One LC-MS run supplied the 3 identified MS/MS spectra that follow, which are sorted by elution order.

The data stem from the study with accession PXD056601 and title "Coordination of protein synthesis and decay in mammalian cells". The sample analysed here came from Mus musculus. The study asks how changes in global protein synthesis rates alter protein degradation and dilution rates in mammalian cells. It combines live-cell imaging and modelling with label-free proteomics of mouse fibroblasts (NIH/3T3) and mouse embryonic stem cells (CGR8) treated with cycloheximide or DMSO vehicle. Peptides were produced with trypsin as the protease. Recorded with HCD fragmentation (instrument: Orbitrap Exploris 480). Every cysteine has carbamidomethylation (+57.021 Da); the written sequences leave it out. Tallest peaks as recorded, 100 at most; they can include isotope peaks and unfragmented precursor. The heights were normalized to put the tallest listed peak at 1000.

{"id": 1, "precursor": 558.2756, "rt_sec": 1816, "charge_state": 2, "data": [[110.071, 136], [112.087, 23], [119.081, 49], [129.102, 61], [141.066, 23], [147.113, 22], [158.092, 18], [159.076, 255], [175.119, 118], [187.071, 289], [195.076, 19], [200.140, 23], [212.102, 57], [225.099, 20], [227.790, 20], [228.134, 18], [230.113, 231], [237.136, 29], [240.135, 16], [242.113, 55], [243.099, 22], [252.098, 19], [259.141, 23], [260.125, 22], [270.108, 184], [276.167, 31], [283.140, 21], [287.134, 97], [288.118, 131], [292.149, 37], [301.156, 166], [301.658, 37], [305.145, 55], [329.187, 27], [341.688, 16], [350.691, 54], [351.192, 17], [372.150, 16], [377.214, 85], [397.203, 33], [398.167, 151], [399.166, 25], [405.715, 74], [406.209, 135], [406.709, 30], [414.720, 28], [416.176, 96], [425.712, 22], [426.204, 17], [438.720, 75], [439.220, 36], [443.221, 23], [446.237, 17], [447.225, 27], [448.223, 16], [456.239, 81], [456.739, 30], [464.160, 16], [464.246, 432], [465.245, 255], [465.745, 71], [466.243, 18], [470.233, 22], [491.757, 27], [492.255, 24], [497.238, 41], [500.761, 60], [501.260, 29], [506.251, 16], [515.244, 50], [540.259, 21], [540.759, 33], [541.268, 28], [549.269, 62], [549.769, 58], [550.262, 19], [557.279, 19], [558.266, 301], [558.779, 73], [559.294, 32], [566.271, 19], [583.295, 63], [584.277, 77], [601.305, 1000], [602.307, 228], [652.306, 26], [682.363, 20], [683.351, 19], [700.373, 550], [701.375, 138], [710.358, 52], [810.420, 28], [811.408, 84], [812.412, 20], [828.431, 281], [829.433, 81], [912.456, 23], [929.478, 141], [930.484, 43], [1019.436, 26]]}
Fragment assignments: 175.119 -> y1 | 276.167 -> y2 | 377.214 -> y3 | 464.246 -> y4 | 601.305 -> y5 | 301.156 -> y5^2 | 700.373 -> y6 | 350.691 -> y6^2 | 828.431 -> y7 | 414.720 -> y7^2 | 929.478 -> y8 | 500.761 -> y9^2 | 187.071 -> b2 | 288.118 -> b3 | 416.176 -> b4 | 515.244 -> b5 | 652.306 -> b6 | 158.092 -> y1-NH3 | 259.141 -> y2-NH3 | 446.237 -> y4-H2O | 583.295 -> y5-H2O | 584.277 -> y5-NH3 | 292.149 -> y5-H2O^2 | 682.363 -> y6-H2O | 683.351 -> y6-NH3 | 341.688 -> y6-H2O^2 | 810.420 -> y7-H2O | 811.408 -> y7-NH3 | 405.715 -> y7-H2O^2 | 406.209 -> y7-NH3^2 | 912.456 -> y8-NH3 | 456.239 -> y8-H2O^2 | 491.757 -> y9-H2O^2 | 270.108 -> b3-H2O | 398.167 -> b4-H2O | 497.238 -> b5-H2O | 159.076 -> a2 | 260.125 -> a3 | 549.269 -> prec-H2O^2 | 200.140 -> internal QV-CO | 212.102 -> internal TQ-H2O | 225.099 -> internal HS | 228.134 -> internal QV | 230.113 -> internal TQ | 237.136 -> internal VH | 466.243 -> internal TQVH | 110.071 -> immonium H | 112.087 -> immonium R-NH3 | 301.658 -> y5^2 isotope | 351.192 -> y6^2 isotope | 406.709 -> y7-NH3^2 isotope | 456.739 -> y8-H2O^2 isotope | 465.245 -> y4 isotope | 492.255 -> y9-H2O^2 isotope | 501.260 -> y9^2 isotope | 549.769 -> prec-H2O^2 isotope | 602.307 -> y5 isotope | 701.375 -> y6 isotope | 812.412 -> y7-NH3 isotope | 829.433 -> y7 isotope | 930.484 -> y8 isotope
Top candidate: DATQVHSTTR - 99%
Formula: C44H74N16O18
Bond coverage: 9 of 9

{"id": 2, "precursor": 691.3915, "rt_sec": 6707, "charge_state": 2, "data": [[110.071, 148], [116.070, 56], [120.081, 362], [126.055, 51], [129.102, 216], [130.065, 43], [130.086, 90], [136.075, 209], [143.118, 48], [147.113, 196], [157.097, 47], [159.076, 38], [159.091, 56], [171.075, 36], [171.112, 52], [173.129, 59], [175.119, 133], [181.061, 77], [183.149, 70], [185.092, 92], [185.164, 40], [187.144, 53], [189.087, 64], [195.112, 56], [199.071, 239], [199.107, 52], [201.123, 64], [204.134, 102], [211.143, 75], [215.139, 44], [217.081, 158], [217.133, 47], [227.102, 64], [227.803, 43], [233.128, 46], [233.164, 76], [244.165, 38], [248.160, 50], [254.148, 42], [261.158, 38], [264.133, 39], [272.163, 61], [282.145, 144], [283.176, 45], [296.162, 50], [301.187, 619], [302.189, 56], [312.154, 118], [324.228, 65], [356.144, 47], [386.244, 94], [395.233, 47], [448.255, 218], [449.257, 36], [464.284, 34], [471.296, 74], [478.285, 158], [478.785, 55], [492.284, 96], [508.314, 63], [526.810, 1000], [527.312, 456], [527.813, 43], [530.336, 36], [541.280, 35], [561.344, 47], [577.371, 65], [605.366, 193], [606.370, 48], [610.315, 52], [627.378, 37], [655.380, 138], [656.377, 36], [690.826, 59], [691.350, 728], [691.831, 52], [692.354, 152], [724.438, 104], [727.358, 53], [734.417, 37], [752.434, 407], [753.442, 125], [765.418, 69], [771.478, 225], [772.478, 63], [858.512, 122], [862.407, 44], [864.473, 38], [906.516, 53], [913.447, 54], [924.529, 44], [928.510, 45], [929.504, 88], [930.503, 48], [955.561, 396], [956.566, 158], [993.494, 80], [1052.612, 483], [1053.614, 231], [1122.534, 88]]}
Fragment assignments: 147.113 -> y1 | 204.134 -> y2 | 301.187 -> y3 | 448.255 -> y4 | 561.344 -> y5 | 771.478 -> y7 | 386.244 -> y7^2 | 858.512 -> y8 | 955.561 -> y9 | 478.285 -> y9^2 | 1052.612 -> y10 | 526.810 -> y10^2 | 217.081 -> b2 | 129.102 -> y1-H2O | 130.086 -> y1-NH3 | 283.176 -> y3-H2O | 199.071 -> b2-H2O | 312.154 -> b3-H2O | 189.087 -> a2 | 157.097 -> internal PS-CO | 173.129 -> internal SL-CO | 183.149 -> internal LP-CO | 185.092 -> internal PS | 195.112 -> internal PP | 201.123 -> internal SL | 211.143 -> internal LP | 233.164 -> internal LF-CO | 261.158 -> internal LF | 264.133 -> internal PPS-H2O | 282.145 -> internal PPS | 324.228 -> internal PLL | 471.296 -> internal PLLF | 492.284 -> internal PPSPL | 508.314 -> internal PSPLL | 605.366 -> internal PPSPLL | 655.380 -> internal PSPLLF | 120.081 -> immonium F | 302.189 -> y3 isotope | 449.257 -> y4 isotope | 478.785 -> y9^2 isotope | 527.312 -> y10^2 isotope | 527.813 -> y10^2 2nd isotope | 606.370 -> internal PPSPLL isotope | 772.478 -> y7 isotope | 956.566 -> y9 isotope | 1053.614 -> y10 isotope
Top candidate: ESLPPSPLLFPGK - 99%
Formula: C66H104N14O18
Bond coverage: 10 of 12

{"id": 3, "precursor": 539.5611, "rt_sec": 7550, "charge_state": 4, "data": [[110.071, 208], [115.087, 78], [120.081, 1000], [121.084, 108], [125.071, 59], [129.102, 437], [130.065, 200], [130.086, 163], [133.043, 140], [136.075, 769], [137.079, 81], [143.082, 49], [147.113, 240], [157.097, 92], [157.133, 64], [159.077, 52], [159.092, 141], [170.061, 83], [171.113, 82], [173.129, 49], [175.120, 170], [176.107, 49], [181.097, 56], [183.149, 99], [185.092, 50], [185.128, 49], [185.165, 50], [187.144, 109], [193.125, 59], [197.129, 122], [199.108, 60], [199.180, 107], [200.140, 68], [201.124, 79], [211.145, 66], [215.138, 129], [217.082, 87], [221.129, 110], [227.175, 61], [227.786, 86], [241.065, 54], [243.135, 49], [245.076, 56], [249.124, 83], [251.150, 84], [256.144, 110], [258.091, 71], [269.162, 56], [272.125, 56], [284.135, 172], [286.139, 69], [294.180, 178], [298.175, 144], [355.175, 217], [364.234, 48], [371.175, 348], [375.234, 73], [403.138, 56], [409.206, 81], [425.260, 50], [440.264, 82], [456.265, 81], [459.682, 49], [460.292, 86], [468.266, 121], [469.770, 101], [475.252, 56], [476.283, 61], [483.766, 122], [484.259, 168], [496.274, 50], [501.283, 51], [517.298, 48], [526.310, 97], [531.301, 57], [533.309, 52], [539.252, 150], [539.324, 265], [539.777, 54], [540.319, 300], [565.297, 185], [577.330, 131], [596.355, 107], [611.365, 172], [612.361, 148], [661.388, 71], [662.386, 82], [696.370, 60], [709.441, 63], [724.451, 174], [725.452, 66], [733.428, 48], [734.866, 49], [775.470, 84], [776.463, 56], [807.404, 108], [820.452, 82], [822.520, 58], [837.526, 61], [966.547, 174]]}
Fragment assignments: 175.120 -> y1 | 425.260 -> y3 | 611.365 -> y5 | 724.451 -> y6 | 837.526 -> y7 | 531.301 -> y14^3 | 251.150 -> b2 | 364.234 -> b3 | 807.404 -> b7 | 517.298 -> b9^2 | 110.071 -> immonium H | 725.452 -> y6 isotope
Top candidate: IHIAEDQLIGVELLSVLHR - 90%
Formula: C97H163N27O28
Bond coverage: 10 of 18